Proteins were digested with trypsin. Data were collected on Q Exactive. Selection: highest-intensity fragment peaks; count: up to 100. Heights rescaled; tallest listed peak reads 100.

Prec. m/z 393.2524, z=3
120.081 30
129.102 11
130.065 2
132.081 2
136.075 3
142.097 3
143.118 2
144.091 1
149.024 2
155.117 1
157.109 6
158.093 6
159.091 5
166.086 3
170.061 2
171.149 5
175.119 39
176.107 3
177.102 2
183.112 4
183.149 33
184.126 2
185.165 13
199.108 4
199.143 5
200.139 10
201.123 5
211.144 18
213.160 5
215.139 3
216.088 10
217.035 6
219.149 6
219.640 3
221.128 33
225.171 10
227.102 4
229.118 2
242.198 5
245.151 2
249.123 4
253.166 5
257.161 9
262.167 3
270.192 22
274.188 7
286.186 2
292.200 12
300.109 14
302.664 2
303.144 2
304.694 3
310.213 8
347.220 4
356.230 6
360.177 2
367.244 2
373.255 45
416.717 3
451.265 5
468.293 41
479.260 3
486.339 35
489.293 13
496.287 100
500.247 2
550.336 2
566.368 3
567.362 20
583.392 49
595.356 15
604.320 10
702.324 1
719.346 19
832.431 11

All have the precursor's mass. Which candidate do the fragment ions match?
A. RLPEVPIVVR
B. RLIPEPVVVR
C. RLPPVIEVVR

A fits best. How many b and y ions does each candidate match? 11 for A, 4 for B and 6 for C.

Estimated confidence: 0.99
What each peak is: y1+ (175.119) | y2+ (274.188) | y3+ (373.255) | y4+ (486.339) | y5+ (583.392) | y5++ (292.200) | b2+ (270.192) | b3+ (367.244) | b3++ (184.126) | b4+ (496.287) | b5+ (595.356) | y1-H2O+ (157.109) | y1-NH3+ (158.093) | y2-NH3+ (257.161) | y3-NH3+ (356.230) | y5-NH3+ (566.368) | b2-NH3+ (253.166) | b4-NH3+ (479.260) | a2+ (242.198) | a4+ (468.293) | a5+ (567.362) | int VV-CO (171.149) | int LP-CO (183.149) | int IV-CO (185.165) | int PE-CO (199.108) | int VV (199.143) | int EV-CO (201.123) | int LP (211.144) | int IV (213.160) | int PE (227.102) | int EV (229.118) | int VPI (310.213)